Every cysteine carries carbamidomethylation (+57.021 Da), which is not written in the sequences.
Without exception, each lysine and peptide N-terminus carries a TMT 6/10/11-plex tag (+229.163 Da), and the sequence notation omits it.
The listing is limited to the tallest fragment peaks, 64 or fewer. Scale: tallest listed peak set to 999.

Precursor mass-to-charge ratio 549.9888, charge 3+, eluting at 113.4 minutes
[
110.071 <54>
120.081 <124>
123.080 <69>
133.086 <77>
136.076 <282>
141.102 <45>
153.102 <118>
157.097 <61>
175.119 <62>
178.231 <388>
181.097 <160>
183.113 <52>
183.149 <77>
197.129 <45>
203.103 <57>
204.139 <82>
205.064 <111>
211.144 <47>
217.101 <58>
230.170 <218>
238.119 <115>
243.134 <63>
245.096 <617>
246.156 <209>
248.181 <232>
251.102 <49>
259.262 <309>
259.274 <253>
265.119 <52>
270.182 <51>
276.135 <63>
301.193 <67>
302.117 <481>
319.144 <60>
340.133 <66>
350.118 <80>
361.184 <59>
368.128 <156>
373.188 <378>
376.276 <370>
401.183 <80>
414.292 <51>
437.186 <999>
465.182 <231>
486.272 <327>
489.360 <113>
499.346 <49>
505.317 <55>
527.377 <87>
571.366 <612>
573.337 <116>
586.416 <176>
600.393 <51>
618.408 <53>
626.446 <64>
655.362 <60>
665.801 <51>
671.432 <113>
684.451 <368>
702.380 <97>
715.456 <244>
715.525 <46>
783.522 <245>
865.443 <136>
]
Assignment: LIDIVYELVDAR
Confidence: secure
Modifications: only the fixed ones | Molecular formula: C73[13C]4H127N16[15N]O22 | Monoisotopic mass: 1646.9446 Da | Mass error: -0.0 ppm | Intensity explained: 25% | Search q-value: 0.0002 | Organism: Bacillus subtilis | Residues the ladder does not order: L1-D3, L8-V9
Ions assigned:
  136.076 immonium Y
  175.119 y1
  181.097 y3 2+
  230.170 tag ion
  246.156 y2
  361.184 y3
  571.366 b3
  573.337 y5
  684.451 b4
  702.380 y6
  783.522 b5
  865.443 y7

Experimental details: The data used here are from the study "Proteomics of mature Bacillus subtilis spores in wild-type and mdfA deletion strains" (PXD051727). Biological source: Bacillus subtilis PY79. Recorded for this sample: strain: PY79; material: mature spores; extract: high pH reversed-phase peptide fraction; fraction: 4. Digestion was done with trypsin. The experiment used Orbitrap Fusion as its mass spectrometer.